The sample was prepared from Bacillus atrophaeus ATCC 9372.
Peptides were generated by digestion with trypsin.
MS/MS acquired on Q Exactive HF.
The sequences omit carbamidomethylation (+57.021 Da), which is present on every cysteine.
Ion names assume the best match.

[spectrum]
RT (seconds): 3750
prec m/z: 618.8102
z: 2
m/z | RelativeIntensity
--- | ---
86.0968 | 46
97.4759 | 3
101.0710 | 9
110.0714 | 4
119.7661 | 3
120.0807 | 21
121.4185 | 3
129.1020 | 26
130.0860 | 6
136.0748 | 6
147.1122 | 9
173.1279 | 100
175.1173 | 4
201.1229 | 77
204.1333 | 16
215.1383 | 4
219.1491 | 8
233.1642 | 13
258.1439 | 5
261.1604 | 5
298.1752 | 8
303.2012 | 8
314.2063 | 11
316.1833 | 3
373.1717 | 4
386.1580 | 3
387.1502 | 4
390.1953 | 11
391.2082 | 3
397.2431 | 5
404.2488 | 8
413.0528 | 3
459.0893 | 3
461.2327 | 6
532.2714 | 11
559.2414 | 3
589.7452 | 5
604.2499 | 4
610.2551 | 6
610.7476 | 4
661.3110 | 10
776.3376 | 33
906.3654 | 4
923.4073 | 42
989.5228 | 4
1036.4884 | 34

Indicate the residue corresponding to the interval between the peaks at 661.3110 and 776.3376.
Gap 115.0266: aspartate (D), residue mass 115.0269.

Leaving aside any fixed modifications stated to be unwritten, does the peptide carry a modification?
None.

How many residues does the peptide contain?
A total of 11 residues.

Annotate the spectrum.
86.0968: imm(L/I) | 120.0807: imm(F) | 129.1020: y1-H2O | 130.0860: y1-NH3 | 147.1122: y1 | 173.1279: a2 | 201.1229: b2 | 233.1642: IF-CO internal | 258.1439: y2-H2O | 261.1604: IF internal | 314.2063: b3 | 373.1717: y3-NH3 | 387.1502: DEAA internal | 390.1953: y3 | 461.2327: y4 | 532.2714: y5 | 661.3110: y6 | 776.3376: y7 | 923.4073: y8 | 1036.4884: y9

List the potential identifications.
TVIFDEAANEK 0.99

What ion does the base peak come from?
The annotation at m/z 173.1279 is a2, which stands for the first 2 residues (TV), charge 1+, minus CO.

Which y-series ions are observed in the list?
y1, y3, y4, y5, y6, y7, y8 and y9.

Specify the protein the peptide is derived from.
DGQHR domain-containing protein (BATR1942_07685, A0ABN3ZAB1), residues 2 to 12.

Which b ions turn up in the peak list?
b2 and b3.